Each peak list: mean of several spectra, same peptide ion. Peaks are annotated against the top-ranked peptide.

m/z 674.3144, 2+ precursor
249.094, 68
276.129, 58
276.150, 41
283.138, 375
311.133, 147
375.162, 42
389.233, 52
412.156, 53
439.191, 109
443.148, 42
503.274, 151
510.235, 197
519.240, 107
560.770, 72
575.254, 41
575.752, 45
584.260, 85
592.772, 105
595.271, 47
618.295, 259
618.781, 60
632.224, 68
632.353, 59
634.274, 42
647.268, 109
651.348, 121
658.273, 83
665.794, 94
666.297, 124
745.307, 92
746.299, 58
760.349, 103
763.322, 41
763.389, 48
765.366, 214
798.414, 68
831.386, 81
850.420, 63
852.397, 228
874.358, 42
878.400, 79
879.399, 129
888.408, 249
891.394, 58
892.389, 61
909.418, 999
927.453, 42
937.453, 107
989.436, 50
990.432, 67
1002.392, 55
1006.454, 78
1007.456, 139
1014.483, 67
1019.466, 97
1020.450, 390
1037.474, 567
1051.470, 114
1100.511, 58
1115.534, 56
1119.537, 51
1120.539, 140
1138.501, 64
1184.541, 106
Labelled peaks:
276.13 → int. FQ
276.15 → y(2)
283.14 → a(2)
311.13 → b(2)
389.23 → y(3)
439.19 → b(3)
503.27 → y(4)
510.24 → y(9)-H2O 2+
519.24 → y(9) 2+
584.26 → y(10)-NH3 2+
592.77 → y(10) 2+
618.30 → y(5)
665.79 → precursor-NH3 2+
666.30 → precursor-NH3 2+ isotope
765.37 → y(6)
852.40 → y(7)
892.39 → y(8)-NH3
909.42 → y(8)
1019.47 → y(9)-H2O
1020.45 → y(9)-NH3
1037.47 → y(9)
1184.54 → y(10)
Likeliest peptide: YFQGSFDNLEK
Estimated confidence: 99%
Modified residues: none; Calculated mass: 1346.6143 Da; Intensity explained: 59%

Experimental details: The sample is from Zea mays. The experiment used CID for fragmentation.